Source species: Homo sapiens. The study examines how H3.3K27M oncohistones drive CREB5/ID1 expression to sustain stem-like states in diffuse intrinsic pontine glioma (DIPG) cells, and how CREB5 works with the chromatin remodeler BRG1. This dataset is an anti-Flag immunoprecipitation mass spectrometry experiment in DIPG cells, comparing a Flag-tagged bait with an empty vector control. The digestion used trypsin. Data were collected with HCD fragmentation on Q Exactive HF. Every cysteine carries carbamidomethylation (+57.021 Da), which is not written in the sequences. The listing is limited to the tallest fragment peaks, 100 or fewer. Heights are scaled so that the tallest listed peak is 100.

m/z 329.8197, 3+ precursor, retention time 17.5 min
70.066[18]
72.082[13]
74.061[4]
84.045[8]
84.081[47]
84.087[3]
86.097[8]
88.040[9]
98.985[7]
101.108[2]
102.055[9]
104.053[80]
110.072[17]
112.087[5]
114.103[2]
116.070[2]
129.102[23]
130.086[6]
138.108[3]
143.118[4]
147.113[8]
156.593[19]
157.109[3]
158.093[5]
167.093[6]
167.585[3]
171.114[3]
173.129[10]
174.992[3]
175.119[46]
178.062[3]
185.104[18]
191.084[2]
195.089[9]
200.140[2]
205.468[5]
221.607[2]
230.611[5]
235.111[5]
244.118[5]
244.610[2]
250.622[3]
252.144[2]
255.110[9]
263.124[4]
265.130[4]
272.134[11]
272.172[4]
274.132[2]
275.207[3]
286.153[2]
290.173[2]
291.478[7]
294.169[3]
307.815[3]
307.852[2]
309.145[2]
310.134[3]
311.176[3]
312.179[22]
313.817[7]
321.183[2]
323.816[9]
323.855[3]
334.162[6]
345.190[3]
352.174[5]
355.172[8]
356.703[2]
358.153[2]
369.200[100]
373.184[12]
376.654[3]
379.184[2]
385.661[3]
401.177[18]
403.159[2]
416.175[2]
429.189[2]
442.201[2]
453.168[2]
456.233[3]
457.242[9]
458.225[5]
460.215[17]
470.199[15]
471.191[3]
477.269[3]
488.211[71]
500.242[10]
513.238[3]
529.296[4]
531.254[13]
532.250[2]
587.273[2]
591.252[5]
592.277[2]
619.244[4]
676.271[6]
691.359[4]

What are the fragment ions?
imm E-H2O at 84.045 | a1 at 88.040 | imm E at 102.055 | imm M at 104.053 | imm H at 110.072 | imm R-NH3 at 112.087 | y2 2+ at 156.593 | y1-H2O at 157.109 | y1-NH3 at 158.093 | internal GH-CO at 167.093 | y1 at 175.119 | y3 2+ at 185.104 | internal GH at 195.089 | b4 2+ at 244.610 | y4 2+ at 250.622 | b2-NH3 at 255.110 | b2 at 272.134 | internal RE at 286.153 | y7 3+ at 291.478 | y2-H2O at 294.169 | b5 2+ at 310.134 | y2 at 312.179 | precursor-H2O 3+ at 323.816 | y3-NH3 at 352.174 | y3 at 369.200 | a3 at 373.184 | b3 at 401.177 | a4 at 460.215 | b4-H2O at 470.199 | b4-NH3 at 471.191 | b4 at 488.211 | y4 at 500.242 | y5 at 587.273 | a5 at 591.252 | b5 at 619.244 | b6 at 676.271

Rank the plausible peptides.
- DRESMGHR, 99%